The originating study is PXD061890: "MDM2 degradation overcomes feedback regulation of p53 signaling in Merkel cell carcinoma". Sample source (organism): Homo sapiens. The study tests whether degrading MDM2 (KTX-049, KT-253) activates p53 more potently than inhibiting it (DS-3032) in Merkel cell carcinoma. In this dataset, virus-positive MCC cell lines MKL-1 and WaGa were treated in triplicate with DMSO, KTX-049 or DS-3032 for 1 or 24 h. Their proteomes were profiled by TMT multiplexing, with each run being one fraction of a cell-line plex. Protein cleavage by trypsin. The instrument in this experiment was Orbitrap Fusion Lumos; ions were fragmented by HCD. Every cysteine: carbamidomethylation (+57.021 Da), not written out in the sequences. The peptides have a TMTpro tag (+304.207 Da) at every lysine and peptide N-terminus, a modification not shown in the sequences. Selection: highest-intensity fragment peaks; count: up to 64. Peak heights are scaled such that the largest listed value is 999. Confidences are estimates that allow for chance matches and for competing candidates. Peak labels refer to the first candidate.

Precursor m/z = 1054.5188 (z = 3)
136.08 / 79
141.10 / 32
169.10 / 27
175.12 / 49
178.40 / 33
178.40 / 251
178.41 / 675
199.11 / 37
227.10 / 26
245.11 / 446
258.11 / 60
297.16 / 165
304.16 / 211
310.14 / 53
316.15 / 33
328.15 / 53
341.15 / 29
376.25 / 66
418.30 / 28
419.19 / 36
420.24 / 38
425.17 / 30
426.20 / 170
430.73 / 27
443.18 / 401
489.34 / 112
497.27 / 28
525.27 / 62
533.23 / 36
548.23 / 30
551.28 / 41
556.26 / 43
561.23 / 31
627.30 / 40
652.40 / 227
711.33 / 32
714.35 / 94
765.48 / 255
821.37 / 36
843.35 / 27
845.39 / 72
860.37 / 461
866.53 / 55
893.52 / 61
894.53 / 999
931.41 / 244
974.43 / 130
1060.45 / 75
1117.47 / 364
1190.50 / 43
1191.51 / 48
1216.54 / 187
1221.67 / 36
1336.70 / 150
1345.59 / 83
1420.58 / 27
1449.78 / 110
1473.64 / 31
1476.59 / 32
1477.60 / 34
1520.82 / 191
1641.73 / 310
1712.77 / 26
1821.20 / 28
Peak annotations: 894.53 [b5], 860.37 [y7], 443.18 [internal-PTED], 1117.47 [y10], 1641.73 [y15], 765.48 [b4], 931.41 [y8], 652.40 [b3], 304.16 [y2], 1520.82 [b11], 1216.54 [y11], 426.20 [internal-PAQE], 297.16 [internal-PAQ], 1336.70 [b9], 489.34 [b2], 1449.78 [b10], 1345.59 [y12], 136.08 [immonium Y], 1060.45 [y9], 376.25 [b1], 525.27 [internal-PAQEV], 258.11 [internal-QE], 866.53 [a5], 328.15 [internal-EPT], 310.14 [internal-EPT-H2O], 175.12 [y1], 556.26 [internal-PTEDL], 627.30 [internal-PTEDLA], 199.11 [internal-PT], 1221.67 [b8], 821.37 [y15(2+)], 419.19 [y3], 141.10 [internal-AP-CO], 1473.64 [y13], 548.23 [y4], 169.10 [internal-AP], 843.35 [y7-NH3], 1712.77 [y16], 227.10 [internal-EP]
Candidates:
* ALYLEPTEDLAPAQEVGEAPSQEDER (prob. 0.99)
Formula: C130[13C]7H214N32[15N]2O51
Calculated mass: 3160.5373 Da
Matched intensity: 71%
Cleavages seen: 20 of 25
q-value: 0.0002
Residues the ladder does not order: P6-E8, P12-A13, P20-Q22
Another precursor seems to contribute: DMYMESEGGDGYLAPENGYLM[Oxidation]EAAPE [z=3] - 245.11 [y2], 316.15 [y3], 551.28 [b2], 714.35 [b3], 845.39 [b4], 974.43 [b5], 1190.50 [b7], 1476.59 [b11]